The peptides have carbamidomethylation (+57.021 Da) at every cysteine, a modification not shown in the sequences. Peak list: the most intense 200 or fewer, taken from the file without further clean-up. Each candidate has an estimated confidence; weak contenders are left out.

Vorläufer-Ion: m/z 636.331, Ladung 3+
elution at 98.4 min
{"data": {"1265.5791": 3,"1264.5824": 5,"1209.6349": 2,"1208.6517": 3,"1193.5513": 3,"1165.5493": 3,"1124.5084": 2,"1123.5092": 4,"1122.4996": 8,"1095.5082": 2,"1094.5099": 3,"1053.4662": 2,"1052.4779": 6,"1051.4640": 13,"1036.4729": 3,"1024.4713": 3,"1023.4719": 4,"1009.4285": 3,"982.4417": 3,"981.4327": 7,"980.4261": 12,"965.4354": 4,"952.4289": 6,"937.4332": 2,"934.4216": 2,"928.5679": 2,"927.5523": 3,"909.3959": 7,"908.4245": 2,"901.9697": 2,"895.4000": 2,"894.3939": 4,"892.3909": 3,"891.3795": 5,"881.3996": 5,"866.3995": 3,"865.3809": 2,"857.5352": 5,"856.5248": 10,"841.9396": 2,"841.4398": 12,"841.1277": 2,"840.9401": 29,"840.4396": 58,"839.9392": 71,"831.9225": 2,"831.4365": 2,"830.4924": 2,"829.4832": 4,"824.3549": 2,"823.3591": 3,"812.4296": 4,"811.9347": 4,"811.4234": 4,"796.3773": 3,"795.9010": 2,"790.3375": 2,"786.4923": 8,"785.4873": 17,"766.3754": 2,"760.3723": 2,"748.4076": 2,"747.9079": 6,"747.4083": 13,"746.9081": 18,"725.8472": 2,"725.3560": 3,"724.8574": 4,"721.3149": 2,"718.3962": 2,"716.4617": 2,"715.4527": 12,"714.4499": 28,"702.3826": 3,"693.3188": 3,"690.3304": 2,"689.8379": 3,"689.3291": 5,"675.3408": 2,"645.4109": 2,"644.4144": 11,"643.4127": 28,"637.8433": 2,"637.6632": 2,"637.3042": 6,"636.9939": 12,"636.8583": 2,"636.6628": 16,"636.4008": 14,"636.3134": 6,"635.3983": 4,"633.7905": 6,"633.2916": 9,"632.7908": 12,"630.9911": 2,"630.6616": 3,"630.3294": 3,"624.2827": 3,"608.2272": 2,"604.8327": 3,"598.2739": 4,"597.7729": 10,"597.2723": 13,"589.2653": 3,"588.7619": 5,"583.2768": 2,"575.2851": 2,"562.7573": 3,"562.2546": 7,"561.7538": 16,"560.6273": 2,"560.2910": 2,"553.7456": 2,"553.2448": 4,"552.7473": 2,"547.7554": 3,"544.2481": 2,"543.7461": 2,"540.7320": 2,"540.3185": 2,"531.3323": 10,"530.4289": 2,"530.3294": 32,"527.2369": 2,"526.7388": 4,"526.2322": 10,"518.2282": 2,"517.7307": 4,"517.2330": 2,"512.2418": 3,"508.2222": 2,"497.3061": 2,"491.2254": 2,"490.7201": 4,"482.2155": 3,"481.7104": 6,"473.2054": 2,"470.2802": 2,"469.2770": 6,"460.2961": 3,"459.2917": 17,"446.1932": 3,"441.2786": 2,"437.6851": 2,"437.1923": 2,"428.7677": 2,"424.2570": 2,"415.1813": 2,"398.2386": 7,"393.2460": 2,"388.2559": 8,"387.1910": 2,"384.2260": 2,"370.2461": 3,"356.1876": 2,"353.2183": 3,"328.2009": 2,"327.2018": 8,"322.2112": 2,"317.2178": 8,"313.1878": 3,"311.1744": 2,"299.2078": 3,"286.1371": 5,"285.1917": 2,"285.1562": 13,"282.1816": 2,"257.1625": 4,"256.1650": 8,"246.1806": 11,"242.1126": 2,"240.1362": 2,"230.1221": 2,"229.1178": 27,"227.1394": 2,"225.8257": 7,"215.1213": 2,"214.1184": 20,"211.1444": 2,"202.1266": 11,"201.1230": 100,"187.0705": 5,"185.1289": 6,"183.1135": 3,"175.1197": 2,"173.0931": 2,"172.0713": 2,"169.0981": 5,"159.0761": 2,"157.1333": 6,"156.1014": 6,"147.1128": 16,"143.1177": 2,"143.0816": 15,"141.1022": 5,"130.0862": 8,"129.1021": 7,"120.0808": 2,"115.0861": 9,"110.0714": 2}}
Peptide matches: unassigned
Neutral mass: 1905.971 Da

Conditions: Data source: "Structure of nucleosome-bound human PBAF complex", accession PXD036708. Biological source: Homo sapiens. Structural study of the recombinant 13-subunit human PBAF chromatin remodeling complex bound to an in vitro acetylated nucleosome in the ADP-BeF3 state. Cross-linking mass spectrometry of the PBAF-nucleosome complex supported cryo-EM model building; the three runs are repeat injections of one cross-linked sample. Experimental condition: strain: Expi293F; material: purified recombinant PBAF complex bound to acetylated nucleosome; treatment: DSS cross-linking with ADP-BeF3. Proteolytic enzyme: trypsin. Precursors were fragmented using HCD; instrument: Q Exactive.